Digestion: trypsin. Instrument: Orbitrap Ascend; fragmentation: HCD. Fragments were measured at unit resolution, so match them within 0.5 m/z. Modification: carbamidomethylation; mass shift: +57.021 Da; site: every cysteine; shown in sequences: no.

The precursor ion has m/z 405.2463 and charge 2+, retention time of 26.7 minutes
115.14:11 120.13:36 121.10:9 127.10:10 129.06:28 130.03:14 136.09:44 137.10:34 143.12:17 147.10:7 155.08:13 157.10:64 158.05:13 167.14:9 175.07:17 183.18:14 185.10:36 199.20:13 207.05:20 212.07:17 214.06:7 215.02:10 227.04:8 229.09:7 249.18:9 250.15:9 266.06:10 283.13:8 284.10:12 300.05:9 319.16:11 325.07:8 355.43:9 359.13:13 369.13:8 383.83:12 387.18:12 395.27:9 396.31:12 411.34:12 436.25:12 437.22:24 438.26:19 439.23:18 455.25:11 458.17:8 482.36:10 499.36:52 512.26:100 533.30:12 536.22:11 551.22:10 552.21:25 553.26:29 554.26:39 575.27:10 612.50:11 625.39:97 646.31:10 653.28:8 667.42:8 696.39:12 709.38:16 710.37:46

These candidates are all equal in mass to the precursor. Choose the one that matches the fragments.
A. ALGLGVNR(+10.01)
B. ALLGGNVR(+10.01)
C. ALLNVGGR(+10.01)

ALLGGNVR(+10.01), labeled B. Counting the matched b and y ions gives 4 for A, 6 for B and 4 for C.

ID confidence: near certain, 99%
Fragment matches: 157.10 a2 | 167.14 b2-H2O or y1-H2O | 185.10 y1 or b2 | 284.10 y2 | 396.31 precursor-H2O^2 | 455.25 y4 | 512.26 y5 | 625.39 y6